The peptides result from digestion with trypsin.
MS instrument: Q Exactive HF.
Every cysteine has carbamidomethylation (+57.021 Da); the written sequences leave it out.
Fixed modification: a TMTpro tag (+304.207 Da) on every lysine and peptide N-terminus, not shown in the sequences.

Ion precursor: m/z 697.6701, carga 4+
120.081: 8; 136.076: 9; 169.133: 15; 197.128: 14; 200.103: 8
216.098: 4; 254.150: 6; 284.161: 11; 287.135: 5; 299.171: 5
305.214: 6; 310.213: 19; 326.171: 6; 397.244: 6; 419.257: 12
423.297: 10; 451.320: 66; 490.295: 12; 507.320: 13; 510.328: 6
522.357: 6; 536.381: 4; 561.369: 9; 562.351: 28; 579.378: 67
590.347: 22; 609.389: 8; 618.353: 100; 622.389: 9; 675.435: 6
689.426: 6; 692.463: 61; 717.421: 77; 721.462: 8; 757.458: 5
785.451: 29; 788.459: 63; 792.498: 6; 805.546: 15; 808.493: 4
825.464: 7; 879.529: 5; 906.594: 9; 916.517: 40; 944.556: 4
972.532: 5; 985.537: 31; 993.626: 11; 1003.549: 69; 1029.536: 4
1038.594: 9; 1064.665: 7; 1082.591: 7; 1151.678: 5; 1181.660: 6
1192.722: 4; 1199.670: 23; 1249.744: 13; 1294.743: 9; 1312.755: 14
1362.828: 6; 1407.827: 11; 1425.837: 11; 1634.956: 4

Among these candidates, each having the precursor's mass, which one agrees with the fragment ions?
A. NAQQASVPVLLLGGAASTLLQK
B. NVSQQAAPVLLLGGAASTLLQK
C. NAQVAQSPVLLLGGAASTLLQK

C
Matched b and y fragment ions: 17 for A, 15 for B and 20 for C.

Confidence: 0.99
Fragment annotation: 169.13 -> int(PV-CO), 197.13 -> int(PV), 200.10 -> int(AQ), 216.10 -> int(QS), 284.16 -> int(SPV), 287.14 -> int(AQS), 299.17 -> int(AQV), 305.21 -> tag ion, 310.21 -> int(PVL), 397.24 -> int(SPVL), 419.26 -> b1+, 423.30 -> int(PVLL), 451.32 -> y1+, 490.30 -> b2+, 536.38 -> int(PVLLL), 561.37 -> y2-H2O+, 562.35 -> y2-NH3+, 579.38 -> y2+, 618.35 -> b3+, 675.44 -> y3-NH3+, 689.43 -> a4+, 692.46 -> y3+, 717.42 -> b4+, 788.46 -> b5+, 805.55 -> y4+, 906.59 -> y5+, 916.52 -> b6+, 985.54 -> b7-H2O+, 993.63 -> y6+, 1003.55 -> b7+, 1064.67 -> y7+, 1082.59 -> b8-H2O+, 1181.66 -> b9-H2O+, 1192.72 -> y9+, 1199.67 -> b9+, 1249.74 -> y10+, 1294.74 -> b10-H2O+, 1312.76 -> b10+, 1362.83 -> y11+, 1407.83 -> b11-H2O+, 1425.84 -> b11+, 1634.96 -> b14-H2O+